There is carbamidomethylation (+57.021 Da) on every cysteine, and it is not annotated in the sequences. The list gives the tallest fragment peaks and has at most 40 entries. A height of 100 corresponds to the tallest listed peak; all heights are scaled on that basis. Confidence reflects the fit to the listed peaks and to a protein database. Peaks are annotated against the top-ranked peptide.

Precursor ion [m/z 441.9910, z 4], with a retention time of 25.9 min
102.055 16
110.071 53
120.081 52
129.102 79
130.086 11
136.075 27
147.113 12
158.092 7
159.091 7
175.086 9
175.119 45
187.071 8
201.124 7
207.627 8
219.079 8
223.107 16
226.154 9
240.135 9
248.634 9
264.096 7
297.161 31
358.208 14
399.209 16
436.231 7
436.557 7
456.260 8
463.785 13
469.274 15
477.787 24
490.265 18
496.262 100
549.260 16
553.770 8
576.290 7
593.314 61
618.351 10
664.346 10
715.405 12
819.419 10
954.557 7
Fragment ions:
496.262	y4
593.314	y5
110.071	Imm-H
175.119	y1
297.161	y5++
477.787	b9++
102.055	Imm-E
399.209	y3
469.274	b9-NH3++
664.346	y6
248.634	y4++
219.079	int AM(ox)
187.071	int GE
954.557	b9
576.290	y5-NH3
158.092	y1-NH3
Leading candidate: KLKLDVGEAM(ox)APPSHR
Certainty: highly likely
Monoisotopic mass: 1763.9352 Da; Error: -0.2 ppm; Bond coverage: 6 of 15; Protein match: Proline-, glutamic acid- and leucine-rich protein 1 (PELP1, Q8IZL8); Location: 496-511

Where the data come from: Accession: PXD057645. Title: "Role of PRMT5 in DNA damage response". This sample is of Homo sapiens origin. Digestion: trypsin. The peptide ions were fragmented by HCD; the mass spectrometer was Orbitrap Exploris 240.